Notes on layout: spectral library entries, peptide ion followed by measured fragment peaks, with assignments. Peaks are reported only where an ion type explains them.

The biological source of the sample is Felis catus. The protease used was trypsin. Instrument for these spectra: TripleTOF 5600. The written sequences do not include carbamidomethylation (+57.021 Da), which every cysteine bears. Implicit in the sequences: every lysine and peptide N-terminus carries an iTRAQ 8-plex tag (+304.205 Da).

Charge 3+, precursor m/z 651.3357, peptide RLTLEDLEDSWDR
	112.089: 789 (Imm-R-NH3)
	158.095: 999 (y1-NH3)
	159.093: 6957 (Imm-W)
	175.120: 7861 (y1)
	273.120: 1367 (y2-NH3)
	274.118: 1044 (internal-SW)
	290.147: 832 (y2)
	305.211: 1545 (tag ion)
	358.162: 909 (internal-LED)
	461.313: 1345 (b1)
	557.370: 1579 (b2-NH3)
	563.256: 8100 (y4)
	658.423: 1413 (b3-NH3)
	675.451: 1278 (b3)
	678.286: 3647 (y5)
	807.321: 2086 (y6)
	917.573: 2766 (b5)
	920.404: 2154 (y7)
	1032.598: 9999 (b6)
	1035.445: 1780 (y8)
	1145.672: 1300 (b7)
	1274.708: 989 (b8)
	1389.753: 2512 (b9)
	1952.005: 7079 (precursor)
Match probability: 0.99